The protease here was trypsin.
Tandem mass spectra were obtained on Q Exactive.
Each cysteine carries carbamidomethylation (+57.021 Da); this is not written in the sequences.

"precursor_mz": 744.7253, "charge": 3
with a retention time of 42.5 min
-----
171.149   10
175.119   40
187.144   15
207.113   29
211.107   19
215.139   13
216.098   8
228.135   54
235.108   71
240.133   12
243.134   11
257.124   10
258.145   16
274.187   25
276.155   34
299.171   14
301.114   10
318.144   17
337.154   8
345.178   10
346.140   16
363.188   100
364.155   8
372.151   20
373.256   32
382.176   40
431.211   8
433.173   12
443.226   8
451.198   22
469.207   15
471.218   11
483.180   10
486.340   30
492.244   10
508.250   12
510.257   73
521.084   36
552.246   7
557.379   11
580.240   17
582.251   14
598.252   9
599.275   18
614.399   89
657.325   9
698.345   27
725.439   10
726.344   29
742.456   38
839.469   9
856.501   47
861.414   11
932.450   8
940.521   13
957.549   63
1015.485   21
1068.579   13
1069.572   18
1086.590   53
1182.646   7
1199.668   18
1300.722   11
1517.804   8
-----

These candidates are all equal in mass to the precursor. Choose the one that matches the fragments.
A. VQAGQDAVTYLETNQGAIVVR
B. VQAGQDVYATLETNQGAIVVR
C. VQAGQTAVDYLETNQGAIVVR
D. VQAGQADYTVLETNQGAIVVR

B. Matched b and y ions stand at 14 for A, 18 for B, 13 for C and 13 for D.

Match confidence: 99%
Fragment ions: 175.119 y1 | 187.144 int TL-CO | 207.113 int YA-CO | 211.107 b2-NH3 | 215.139 int TL | 216.098 int TN | 228.135 b2 | 235.108 int YA | 243.134 int LE | 257.124 int QAG | 274.187 y2 | 299.171 b3 | 301.114 int GQD | 372.151 int AGQD | 373.256 y3 | 486.340 y4 | 557.379 y5 | 582.251 b6-NH3 | 599.275 b6 | 614.399 y6 | 698.345 b7 | 742.456 y7 | 839.469 y8-NH3 | 856.501 y8 | 861.414 b8 | 932.450 b9 | 940.521 y9-NH3 | 957.549 y9 | 1015.485 b10-H2O | 1068.579 y10-H2O | 1069.572 y10-NH3 | 1086.590 y10 | 1182.646 y11-NH3 | 1199.668 y11 | 1300.722 y12 | 1517.804 y14-NH3